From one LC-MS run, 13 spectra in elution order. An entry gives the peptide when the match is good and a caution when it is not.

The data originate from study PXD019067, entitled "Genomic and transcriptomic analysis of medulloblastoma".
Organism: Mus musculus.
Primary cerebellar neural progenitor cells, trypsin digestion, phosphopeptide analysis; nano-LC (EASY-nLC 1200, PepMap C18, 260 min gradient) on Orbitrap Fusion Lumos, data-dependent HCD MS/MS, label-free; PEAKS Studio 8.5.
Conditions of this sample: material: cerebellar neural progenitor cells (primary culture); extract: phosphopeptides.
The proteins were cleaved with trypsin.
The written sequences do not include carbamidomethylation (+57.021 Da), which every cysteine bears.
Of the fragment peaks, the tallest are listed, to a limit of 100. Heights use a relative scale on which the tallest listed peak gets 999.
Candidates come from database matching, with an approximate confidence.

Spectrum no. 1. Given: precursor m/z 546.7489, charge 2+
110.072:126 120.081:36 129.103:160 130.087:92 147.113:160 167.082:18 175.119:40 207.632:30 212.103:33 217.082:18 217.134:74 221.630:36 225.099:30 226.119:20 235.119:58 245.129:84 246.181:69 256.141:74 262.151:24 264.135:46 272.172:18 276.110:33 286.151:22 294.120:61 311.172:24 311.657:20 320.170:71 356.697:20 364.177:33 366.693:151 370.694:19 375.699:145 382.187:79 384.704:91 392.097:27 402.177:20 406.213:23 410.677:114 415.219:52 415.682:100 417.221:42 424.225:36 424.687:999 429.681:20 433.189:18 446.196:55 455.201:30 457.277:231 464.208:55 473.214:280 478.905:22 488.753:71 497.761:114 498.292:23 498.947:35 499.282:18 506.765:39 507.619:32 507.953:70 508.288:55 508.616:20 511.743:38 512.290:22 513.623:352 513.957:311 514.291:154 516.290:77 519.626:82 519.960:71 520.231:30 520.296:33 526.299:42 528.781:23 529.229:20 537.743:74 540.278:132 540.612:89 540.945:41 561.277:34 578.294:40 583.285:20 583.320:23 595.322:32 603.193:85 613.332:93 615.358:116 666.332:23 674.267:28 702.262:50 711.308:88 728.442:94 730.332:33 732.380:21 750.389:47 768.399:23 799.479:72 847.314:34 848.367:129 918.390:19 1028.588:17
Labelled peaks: y1 +K (147.11), y2 +V (246.18), y4 +PN (457.28), y6 +SS[Phospho] (711.31), y7 +H (848.37), y7^2 (424.69), y8^2 +P (473.21), b2 +FP (245.13), b3 +H (382.19), b7 (847.31), y1-H2O (129.10), y1-NH3 (130.09), y5-H3PO4 (526.30), y6-H3PO4 (613.33), y7-H3PO4 (750.39), y7-H3PO4^2 (375.70), y7-H2O^2 (415.68), y8-H3PO4^2 (424.23), y8-H2O^2 (464.21), b3-H2O (364.18), a2 (217.13), precursor-H3PO4^2 (497.76), precursor-H2O^2 (537.74), internal-PN (212.10), internal-HS (225.10), internal-PH (235.12), internal-PNV (311.17), internal-HSS[Phospho] (392.10), imm(H) (110.07), imm(F) (120.08)
Call: FPHSS[Phospho]PNVK
Posterior probability: 85%
Next best: FPHS[Phospho]SPNVK 15%
Localization is not certain.
Intensity explained: 48%; From protein: Diacylglycerol kinase beta (Dgkb, Q6NS52); Organism: Mus musculus

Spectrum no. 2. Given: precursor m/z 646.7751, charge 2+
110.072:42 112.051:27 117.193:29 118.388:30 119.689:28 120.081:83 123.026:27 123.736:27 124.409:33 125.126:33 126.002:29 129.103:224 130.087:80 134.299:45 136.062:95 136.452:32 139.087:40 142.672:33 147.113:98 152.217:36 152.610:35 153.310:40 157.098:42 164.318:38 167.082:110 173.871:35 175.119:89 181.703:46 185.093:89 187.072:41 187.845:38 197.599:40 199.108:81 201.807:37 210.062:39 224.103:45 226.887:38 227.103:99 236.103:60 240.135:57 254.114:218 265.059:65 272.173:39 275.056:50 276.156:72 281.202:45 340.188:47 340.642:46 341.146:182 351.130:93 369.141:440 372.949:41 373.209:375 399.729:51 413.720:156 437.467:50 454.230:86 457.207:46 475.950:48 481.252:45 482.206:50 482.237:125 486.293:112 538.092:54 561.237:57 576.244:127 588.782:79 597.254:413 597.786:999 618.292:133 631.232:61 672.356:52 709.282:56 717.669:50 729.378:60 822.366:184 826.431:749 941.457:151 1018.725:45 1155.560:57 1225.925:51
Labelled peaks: y1 +K (147.11), y2 +E (276.16), y3 +P (373.21), y4 +L (486.29), y6 +GE (672.36), y7 +G (729.38), y8 +P (826.43), y8^2 (413.72), y9 +D (941.46), b2 +S[Phospho]P (265.06), y1-H2O (129.10), y1-NH3 (130.09), b2-H3PO4 (167.08), b3-H3PO4 (254.11), b4-H3PO4 (369.14), b8-H3PO4 (709.28), b9-H3PO4 (822.37), precursor-H3PO4^2 (597.79), internal-PS-CO (157.10), internal-PS (185.09), internal-GE (187.07), internal-PE-CO (199.11), internal-PE (227.10), internal-ELP (340.19), internal-PGGE (341.15), internal-PGGEL (454.23)
Call: S[Phospho]PSDPGGELPEK
Posterior probability: 95%
Intensity explained: 61%; From protein: Calmodulin-regulated spectrin-associated protein 1 (Camsap1, A2AHC3); Organism: Mus musculus

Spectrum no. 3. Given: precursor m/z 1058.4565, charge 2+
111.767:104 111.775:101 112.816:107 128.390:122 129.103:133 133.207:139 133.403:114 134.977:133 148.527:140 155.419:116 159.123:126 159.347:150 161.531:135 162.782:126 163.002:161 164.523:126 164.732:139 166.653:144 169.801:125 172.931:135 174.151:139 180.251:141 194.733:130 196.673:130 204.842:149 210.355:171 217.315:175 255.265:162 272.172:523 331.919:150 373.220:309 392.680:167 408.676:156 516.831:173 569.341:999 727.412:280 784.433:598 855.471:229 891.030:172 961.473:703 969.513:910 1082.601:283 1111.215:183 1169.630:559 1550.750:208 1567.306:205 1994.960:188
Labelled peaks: y2 +PR (272.17), y3 +T (373.22), y5 +PV (569.34), y7 +GT (727.41), y8 +G (784.43), y9 +A (855.47), y10 +N (969.51), y11 +L (1082.60), y12 +S (1169.63)
Call: TSSTCS[Phospho]NESLNAGGTPVTPR
Posterior probability: 35%
Next best: TSST[Phospho]CSNESLNAGGTPVTPR 15%; TSS[Phospho]TCSNESLNAGGTPVTPR 15%; TS[Phospho]STCSNESLNAGGTPVTPR 10%; other 25%
Localization is not certain.

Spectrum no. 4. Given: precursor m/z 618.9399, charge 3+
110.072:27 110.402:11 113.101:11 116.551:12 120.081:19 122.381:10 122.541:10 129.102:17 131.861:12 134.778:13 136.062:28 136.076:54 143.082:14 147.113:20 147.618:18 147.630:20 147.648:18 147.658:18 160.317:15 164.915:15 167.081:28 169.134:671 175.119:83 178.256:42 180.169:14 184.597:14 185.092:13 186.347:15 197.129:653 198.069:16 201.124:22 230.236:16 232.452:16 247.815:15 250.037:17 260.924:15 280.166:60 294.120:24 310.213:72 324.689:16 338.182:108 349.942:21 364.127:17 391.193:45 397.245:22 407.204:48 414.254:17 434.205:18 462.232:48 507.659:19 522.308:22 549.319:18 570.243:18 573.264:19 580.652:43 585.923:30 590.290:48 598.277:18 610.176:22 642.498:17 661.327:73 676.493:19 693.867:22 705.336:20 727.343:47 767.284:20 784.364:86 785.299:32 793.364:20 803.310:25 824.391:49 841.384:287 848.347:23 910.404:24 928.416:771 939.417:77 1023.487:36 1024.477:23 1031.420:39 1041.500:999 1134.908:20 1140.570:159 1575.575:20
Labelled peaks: y1 +R (175.12), y3 +SE (391.19), y4 +A (462.23), y5 +Q (590.29), y6 +A (661.33), y7 +Y (824.39), y8 +D (939.42), b7 (803.31), b9 +LD (1031.42), y5-NH3 (573.26), b3-H3PO4 (294.12), b4-H3PO4 (407.20), b7-H3PO4 (705.34), b7-H2O (785.30), b14-H3PO4^2 (727.34), imm(H) (110.07), imm(Y) (136.08)
Call: S[Phospho]HSLPNSLDYAQASER
Posterior probability: 45%
Next best: SHS[Phospho]LPNSLDYAQASER 40%; other 15%
Localization is not certain.
From protein: Regulator of microtubule dynamics protein 3 (Rmdn3, Q3UJU9); Organism: Mus musculus

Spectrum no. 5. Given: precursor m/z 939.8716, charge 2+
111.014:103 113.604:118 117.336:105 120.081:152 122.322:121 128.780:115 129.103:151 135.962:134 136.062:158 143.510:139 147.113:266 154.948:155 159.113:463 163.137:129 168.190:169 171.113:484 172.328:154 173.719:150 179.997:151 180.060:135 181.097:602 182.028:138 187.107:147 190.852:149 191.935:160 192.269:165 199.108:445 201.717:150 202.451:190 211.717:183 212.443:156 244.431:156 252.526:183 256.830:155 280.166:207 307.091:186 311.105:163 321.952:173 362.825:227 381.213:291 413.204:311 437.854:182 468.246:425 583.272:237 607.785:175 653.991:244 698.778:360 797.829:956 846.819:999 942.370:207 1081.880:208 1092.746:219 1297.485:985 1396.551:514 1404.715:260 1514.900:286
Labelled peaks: y1 +K (147.11), y3 +SF (381.21), y4 +S (468.25), y5 +D (583.27), y8 +EDD (942.37), y15^2 (846.82), b2 +SV (187.11), y1-H2O (129.10), y12-H3PO4 (1297.49), y13-H3PO4 (1396.55), y13-H3PO4^2 (698.78), y15-H3PO4^2 (797.83), a2 (159.11), internal-PT-CO (171.11), internal-PT-H2O (181.10), internal-PT (199.11), internal-PTVD (413.20), imm(F) (120.08)
Call: SVPTVDS[Phospho]GNEDDDSSFK
Posterior probability: 99%
Intensity explained: 56%; From protein: Eukaryotic translation initiation factor 5B (Eif5b, Q05D44); Organism: Mus musculus

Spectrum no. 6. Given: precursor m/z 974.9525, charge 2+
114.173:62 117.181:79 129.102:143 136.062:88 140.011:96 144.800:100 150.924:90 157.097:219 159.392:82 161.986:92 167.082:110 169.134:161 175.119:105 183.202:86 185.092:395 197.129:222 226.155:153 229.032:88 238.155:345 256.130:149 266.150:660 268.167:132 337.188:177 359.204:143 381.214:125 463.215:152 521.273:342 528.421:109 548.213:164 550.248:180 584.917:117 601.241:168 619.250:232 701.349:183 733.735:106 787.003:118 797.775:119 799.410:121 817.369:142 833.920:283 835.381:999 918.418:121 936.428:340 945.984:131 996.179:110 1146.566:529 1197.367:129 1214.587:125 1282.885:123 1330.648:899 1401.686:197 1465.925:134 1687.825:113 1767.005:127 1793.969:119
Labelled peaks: y5 (463.22), y6 +S (550.25), y9 +PTS (835.38), y10 +T (936.43), y12 +PL (1146.57), y14 +PS (1330.65), y15 +A (1401.69), y15^2 (701.35), y17^2 +PV (799.41), b2 +SP (185.09), b5 +S[Phospho]PV (548.21), b6 +A (619.25), y1-H2O (129.10), y9-H2O (817.37), y10-H2O (918.42), y18-H3PO4^2 (833.92), b2-H2O (167.08), b6-H3PO4 (521.27), b6-H2O (601.24), a2 (157.10), internal-PV-CO (169.13), internal-PV (197.13), internal-APS (256.13), internal-PVA (268.17)
Call: SPS[Phospho]PVAPSPLTPTSSSGDGK
Posterior probability: 90%
Intensity explained: 61%; From protein: RAB6-interacting golgin (Gorab, Q8BRM2); Organism: Mus musculus

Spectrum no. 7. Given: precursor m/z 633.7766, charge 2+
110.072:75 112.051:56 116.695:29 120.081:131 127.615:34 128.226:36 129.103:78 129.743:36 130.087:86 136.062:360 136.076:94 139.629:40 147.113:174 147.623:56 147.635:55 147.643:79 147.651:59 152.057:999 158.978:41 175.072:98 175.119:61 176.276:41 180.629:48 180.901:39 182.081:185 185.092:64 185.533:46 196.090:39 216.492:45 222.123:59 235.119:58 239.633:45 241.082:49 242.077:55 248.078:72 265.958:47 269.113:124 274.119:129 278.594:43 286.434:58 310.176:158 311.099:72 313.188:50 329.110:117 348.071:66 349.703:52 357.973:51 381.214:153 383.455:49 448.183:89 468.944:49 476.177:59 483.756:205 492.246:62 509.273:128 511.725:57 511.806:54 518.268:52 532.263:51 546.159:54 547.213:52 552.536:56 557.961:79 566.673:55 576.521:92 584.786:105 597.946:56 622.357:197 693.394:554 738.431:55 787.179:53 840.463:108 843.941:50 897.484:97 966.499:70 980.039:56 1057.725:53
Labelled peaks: y1 +K (147.11), y2 +Y (310.18), y3 +A (381.21), y4 +Q (509.27), y5 +I (622.36), y6 +A (693.39), y7 +F (840.46), y8 +G (897.48), y1-H2O (129.10), y1-NH3 (130.09), y4-NH3 (492.25), y9-H3PO4 (966.50), y9-H3PO4^2 (483.76), b4-H3PO4 (329.11), b5-H3PO4 (476.18), b6-H3PO4 (547.21), a2 (175.07), precursor-H3PO4^2 (584.79), internal-AIQ (313.19), imm(F) (120.08), imm(Y) (136.08)
Call: SDS[Phospho]GFAIQAYK
Posterior probability: 95%
Intensity explained: 38%

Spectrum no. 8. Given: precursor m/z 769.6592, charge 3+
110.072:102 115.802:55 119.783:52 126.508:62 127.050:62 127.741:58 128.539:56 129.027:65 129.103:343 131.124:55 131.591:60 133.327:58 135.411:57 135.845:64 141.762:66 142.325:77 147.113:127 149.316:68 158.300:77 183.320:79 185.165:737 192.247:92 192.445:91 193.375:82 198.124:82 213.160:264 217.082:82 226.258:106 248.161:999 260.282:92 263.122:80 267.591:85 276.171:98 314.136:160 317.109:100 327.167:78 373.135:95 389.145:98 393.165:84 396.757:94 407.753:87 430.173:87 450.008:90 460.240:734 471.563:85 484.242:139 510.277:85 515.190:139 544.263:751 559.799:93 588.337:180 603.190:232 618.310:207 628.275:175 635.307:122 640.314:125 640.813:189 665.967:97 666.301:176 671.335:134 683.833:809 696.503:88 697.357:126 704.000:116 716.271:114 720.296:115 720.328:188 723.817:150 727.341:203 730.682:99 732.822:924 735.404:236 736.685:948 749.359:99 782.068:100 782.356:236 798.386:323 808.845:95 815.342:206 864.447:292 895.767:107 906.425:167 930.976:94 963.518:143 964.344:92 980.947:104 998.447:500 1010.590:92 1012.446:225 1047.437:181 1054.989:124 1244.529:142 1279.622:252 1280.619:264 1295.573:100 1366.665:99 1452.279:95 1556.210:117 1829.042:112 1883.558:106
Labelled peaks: y1 +K (147.11), y6 (618.31), y14^2 (732.82), y15^2 +V (782.36), y1-H2O (129.10), y13-H3PO4^2 (635.31), y14-H3PO4 (1366.67), y14-H3PO4^2 (683.83), y14-H2O^2 (723.82), b2-H3PO4 (127.05)
Call: GS[Phospho]SDGFIVPPNKDGAS[Phospho]PEGTSK
Posterior probability: 65%
Next best: GSS[Phospho]DGFIVPPNKDGAS[Phospho]PEGTSK 25%
Localization is not certain.
From protein: Adhesion G protein-coupled receptor L3 (Adgrl3, Q80TS3); Organism: Mus musculus

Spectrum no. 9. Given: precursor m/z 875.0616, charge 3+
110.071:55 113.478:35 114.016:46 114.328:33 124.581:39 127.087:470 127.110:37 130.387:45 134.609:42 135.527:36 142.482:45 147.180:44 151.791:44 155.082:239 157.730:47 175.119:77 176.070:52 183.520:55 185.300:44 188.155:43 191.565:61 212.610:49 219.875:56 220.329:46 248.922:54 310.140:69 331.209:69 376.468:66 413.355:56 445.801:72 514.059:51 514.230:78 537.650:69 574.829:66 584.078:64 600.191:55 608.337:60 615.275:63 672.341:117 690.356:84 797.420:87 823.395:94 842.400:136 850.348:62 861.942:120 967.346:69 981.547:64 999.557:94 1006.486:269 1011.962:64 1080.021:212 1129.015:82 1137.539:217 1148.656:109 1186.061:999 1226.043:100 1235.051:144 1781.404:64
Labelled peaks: y1 +R (175.12), y3 +VG (331.21), y8 (690.36), y11 +PVL (999.56), y19^2 (1011.96), y21^2 +FS (1129.02), y23^2 +PD (1235.05), b2 +GP (155.08), b5 +PDF (514.23), y8-H2O (672.34), y11-H2O (981.55), y16-H3PO4^2 (797.42), y17-H3PO4^2 (861.94), y20-H3PO4^2 (1006.49), y21-H3PO4^2 (1080.02), y22-H3PO4^2 (1137.54), y23-H3PO4^2 (1186.06), y23-H2O^2 (1226.04), a2 (127.09), precursor-H3PO4^3 (842.40), internal-PPD (310.14)
Call: GPPDFSSDEEREPT[Phospho]PVLGSGASVGR
Posterior probability: 85%
Next best: other 15%
Intensity explained: 65%; From protein: Lamina-associated polypeptide 2, isoforms alpha/zeta (Tmpo, Q61033); Organism: Mus musculus

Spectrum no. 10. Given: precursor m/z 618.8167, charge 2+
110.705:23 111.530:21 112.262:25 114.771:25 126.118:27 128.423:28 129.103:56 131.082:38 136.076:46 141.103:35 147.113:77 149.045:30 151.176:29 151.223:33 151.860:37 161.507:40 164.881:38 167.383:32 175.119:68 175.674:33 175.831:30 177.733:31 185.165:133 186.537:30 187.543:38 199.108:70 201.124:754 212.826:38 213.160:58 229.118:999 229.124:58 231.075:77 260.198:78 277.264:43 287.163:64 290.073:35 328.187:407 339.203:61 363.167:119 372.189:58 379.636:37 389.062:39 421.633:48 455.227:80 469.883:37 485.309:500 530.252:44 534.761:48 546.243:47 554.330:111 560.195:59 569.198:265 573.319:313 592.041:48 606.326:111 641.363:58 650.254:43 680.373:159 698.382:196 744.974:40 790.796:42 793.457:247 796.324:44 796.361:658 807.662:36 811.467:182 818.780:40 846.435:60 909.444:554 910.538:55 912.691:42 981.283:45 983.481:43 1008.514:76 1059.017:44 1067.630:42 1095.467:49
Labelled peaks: y1 +K (147.11), y2 +L (260.20), y4 +PQ (485.31), y7 +GSS[Phospho] (796.36), y8 +L (909.44), y8^2 (455.23), y9 +V (1008.51), b2 +DL (229.12), b3 +V (328.19), y1-H2O (129.10), y5-H3PO4 (554.33), y6-H3PO4 (641.36), y7-H3PO4 (698.38), y8-H3PO4 (811.47), y9-H3PO4 (910.54), a2 (201.12), internal-LV-CO (185.17), internal-LV (213.16), internal-PQL (339.20)
Call: DLVLGSS[Phospho]PQLK
Posterior probability: 90%
Next best: DLVLGS[Phospho]SPQLK 10%
Localization is not certain.
Intensity explained: 60%; From protein: Ankyrin repeat domain-containing protein SOWAHC (Sowahc, Q8C0J6); Organism: Mus musculus

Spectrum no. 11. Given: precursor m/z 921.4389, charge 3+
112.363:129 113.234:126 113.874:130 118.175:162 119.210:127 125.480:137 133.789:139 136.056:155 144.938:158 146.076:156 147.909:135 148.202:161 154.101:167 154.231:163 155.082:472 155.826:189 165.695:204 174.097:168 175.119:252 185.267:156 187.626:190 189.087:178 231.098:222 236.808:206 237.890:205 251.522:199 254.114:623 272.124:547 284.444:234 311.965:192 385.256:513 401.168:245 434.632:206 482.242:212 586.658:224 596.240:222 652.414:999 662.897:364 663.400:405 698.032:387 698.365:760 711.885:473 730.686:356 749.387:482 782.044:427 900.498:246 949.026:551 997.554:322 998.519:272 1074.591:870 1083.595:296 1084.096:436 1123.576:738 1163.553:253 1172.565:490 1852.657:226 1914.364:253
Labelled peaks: y1 +R (175.12), y3 +PI (385.26), y6 +PGL (652.41), y13^2 (711.89), y22^2 (1172.57), b2 +ST (189.09), y13-H3PO4^2 (662.90), y22-H3PO4^2 (1123.58), y22-H2O^2 (1163.55), b3-H2O (272.12), b4-H2O (401.17), y13-H3PO4^2 iso1 (663.40)
Call: STTEPGPPGYSVS[Phospho]PPVPGRS[Phospho]PGLPIR
Posterior probability: 40%
Next best: STTEPGPPGY[Phospho]SVSPPVPGRS[Phospho]PGLPIR 10%; STTEPGPPGYS[Phospho]VSPPVPGRS[Phospho]PGLPIR 10%; other 40%
Localization is not certain.

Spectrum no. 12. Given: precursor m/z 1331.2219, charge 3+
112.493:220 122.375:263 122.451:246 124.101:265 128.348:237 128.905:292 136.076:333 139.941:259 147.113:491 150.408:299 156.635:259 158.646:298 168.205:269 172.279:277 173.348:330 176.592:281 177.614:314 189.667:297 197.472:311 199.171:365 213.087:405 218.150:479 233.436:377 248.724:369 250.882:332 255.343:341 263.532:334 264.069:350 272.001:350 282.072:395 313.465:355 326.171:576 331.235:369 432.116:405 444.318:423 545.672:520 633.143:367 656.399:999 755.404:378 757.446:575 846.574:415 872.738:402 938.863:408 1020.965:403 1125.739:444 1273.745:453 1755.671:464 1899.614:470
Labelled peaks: y1 +K (147.11), y2 +A (218.15), y3 +L (331.24), y4 +I (444.32), y6 +PD (656.40), y7 +T (757.45), internal-PDI (326.17), imm(Y) (136.08)
Call: IDEPNT[Phospho]PYHNM[Oxidation]IGDDEDAYSDSEGNEVMTPDILAK
Posterior probability: 25%
Next best: IDEPNT[Phospho]PYHNMIGDDEDAYSDSEGNEVM[Oxidation]TPDILAK 20%; IDEPNTPYHNM[Oxidation]IGDDEDAYSDS[Phospho]EGNEVMTPDILAK 5%; other 50%
Localization is not certain.

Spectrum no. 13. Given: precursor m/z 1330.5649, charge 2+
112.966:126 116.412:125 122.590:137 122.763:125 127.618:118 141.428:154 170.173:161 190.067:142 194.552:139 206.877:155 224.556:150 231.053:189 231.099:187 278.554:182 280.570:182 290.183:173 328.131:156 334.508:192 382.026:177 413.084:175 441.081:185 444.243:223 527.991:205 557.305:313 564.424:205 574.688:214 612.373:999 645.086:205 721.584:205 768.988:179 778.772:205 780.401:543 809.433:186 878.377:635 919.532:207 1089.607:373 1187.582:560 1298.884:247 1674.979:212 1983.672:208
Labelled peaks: y5 (557.31), y8 +PGS[Phospho] (878.38), y11 +PVL (1187.58), y8-H3PO4 (780.40), y11-H3PO4 (1089.61)
Call: ESS[Phospho]PSWSTDSSLEPVLPGS[Phospho]PTPSR
Posterior probability: 25%
Next best: ES[Phospho]SPSWSTDSSLEPVLPGS[Phospho]PTPSR 5%; ESSPSWSTDSS[Phospho]LEPVLPGS[Phospho]PTPSR 5%; ESSPS[Phospho]WSTDSSLEPVLPGS[Phospho]PTPSR 5%; other 60%
Localization is not certain.